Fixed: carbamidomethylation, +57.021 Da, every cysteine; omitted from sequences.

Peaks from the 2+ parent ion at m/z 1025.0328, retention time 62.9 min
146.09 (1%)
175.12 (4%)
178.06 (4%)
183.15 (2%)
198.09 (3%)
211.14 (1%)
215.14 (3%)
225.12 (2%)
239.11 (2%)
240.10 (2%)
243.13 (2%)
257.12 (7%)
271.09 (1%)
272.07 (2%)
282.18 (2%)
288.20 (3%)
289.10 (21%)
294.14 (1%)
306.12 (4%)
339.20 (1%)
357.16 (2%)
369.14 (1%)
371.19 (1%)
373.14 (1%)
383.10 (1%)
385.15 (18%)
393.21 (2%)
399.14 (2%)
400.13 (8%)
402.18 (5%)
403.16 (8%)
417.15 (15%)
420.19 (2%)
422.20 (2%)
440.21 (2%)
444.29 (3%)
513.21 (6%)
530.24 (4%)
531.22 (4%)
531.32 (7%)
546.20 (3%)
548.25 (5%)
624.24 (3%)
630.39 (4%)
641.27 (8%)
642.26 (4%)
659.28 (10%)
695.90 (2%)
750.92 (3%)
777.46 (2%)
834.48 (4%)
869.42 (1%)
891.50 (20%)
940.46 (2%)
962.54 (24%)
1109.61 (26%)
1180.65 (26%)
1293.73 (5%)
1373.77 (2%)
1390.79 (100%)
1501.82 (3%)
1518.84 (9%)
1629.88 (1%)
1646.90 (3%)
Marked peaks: [(175.12, "y1"), (288.20, "y2"), (444.29, "y4"), (531.32, "y5"), (630.39, "y6"), (777.46, "y7"), (834.48, "y8"), (891.50, "y9"), (962.54, "y10"), (1109.61, "y11"), (1180.65, "y12"), (1293.73, "y13"), (1390.79, "y14"), (695.90, "y14++"), (1518.84, "y15"), (1646.90, "y16"), (243.13, "b2"), (403.16, "b3"), (531.22, "b4"), (659.28, "b5"), (869.42, "b7"), (940.46, "b8"), (1501.82, "y15-NH3"), (750.92, "y15-H2O++"), (1629.88, "y16-NH3"), (225.12, "b2-H2O"), (385.15, "b3-H2O"), (513.21, "b4-H2O"), (641.27, "b5-H2O"), (215.14, "a2"), (183.15, "internal PI-CO"), (211.14, "internal PI"), (257.12, "internal QQ"), (282.18, "internal PIA"), (289.10, "internal CQ"), (339.20, "internal QPI"), (402.18, "internal LCQ"), (417.15, "internal CQQ"), (530.24, "internal LCQQ")]
Proposed sequence: ELCQQPIAFAGGFVSGVLR
Reliability: very high, 99%
Calculated monoisotopic mass: 2048.0513 Da
Error: -0.1 ppm
Matched intensity: 85%
Backbone bonds with an ion: 16 of 18
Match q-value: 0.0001
Protein's organism: Synechocystis sp.

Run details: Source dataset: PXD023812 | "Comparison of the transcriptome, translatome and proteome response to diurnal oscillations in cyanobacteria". Species: Synechocystis sp. PCC 6803 substr. GT-I. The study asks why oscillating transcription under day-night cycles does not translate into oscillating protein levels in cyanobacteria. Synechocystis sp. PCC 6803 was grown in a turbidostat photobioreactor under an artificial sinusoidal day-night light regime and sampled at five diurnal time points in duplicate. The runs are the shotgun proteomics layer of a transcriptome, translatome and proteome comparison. Protease used: trypsin. Data were collected with HCD fragmentation on Q Exactive HF.